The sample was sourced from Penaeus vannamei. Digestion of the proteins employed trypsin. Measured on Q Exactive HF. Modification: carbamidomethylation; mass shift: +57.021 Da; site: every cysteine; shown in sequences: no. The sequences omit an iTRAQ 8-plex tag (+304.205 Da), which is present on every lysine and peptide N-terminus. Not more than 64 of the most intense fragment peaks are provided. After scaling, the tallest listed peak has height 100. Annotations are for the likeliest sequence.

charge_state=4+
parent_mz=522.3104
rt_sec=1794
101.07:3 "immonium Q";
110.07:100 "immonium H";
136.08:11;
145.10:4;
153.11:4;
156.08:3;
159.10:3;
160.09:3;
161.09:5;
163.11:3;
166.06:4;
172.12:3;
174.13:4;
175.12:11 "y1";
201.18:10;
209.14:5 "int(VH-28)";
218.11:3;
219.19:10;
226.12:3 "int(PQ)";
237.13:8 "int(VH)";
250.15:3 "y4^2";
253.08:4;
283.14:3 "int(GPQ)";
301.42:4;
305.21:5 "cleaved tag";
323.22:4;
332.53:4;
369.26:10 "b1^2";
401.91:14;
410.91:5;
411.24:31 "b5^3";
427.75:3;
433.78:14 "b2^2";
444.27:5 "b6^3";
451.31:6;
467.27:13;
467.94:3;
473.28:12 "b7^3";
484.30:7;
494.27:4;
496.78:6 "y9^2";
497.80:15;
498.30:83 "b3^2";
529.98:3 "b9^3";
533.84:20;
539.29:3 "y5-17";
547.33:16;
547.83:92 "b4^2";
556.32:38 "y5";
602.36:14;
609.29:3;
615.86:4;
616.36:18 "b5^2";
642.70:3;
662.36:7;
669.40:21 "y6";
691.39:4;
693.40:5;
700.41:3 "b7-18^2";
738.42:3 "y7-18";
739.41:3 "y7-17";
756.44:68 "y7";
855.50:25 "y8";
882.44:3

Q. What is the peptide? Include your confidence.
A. KEEVHVSLGPQVR - confident

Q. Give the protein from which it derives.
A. Ribosome like protein (C7M84_008598, A0A3R7QAM6), residues 168 to 180 (not unique: other genes encoding it, 1).

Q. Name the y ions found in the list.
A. y1, y4, y5, y6, y7, y8 and y9.

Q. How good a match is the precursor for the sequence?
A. With a calculated m/z of 522.3112, the error comes to -1.5 ppm.

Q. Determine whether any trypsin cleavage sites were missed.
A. It contains 1, located after K1.